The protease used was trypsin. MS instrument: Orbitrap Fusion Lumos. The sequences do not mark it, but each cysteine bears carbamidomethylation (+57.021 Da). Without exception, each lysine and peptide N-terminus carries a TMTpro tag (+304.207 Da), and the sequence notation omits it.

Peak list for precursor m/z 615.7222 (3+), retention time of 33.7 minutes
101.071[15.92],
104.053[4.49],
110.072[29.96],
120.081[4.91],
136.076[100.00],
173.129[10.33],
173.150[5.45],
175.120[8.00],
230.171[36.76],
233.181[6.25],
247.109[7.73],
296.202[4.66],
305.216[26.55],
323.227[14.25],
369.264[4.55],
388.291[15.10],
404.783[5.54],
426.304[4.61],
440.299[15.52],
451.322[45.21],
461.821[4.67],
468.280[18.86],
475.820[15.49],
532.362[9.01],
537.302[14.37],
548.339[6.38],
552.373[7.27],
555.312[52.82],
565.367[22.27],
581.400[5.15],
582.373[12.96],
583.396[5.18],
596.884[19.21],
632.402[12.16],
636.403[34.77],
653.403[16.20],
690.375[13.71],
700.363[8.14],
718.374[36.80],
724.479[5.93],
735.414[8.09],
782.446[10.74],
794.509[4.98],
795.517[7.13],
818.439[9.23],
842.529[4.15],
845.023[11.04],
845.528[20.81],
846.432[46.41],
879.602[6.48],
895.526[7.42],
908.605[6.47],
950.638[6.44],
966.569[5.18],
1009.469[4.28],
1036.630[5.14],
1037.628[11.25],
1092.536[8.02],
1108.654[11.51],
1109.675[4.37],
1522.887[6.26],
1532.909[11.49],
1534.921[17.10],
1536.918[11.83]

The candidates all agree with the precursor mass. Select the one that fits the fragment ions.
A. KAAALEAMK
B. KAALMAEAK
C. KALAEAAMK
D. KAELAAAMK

A, namely KAAALEAMK. Series b and y, matched ions: 15 for A, 7 for B, 7 for C and 7 for D.

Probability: 99%
Peak annotations: {"imm. M": 104.053, "intact tag": 305.216, "b1(2+)": 369.264, "b2(2+)": 404.783, "b3(2+)": 440.299, "y1": 451.322, "b4(2+)": 475.820, "b5(2+)": 532.362, "y2": 582.373, "b6(2+)": 596.884, "b7(2+)": 632.402, "y3": 653.403, "y4": 782.446, "b3": 879.602, "y5": 895.526, "b4": 950.638, "y6": 966.569, "y8": 1108.654}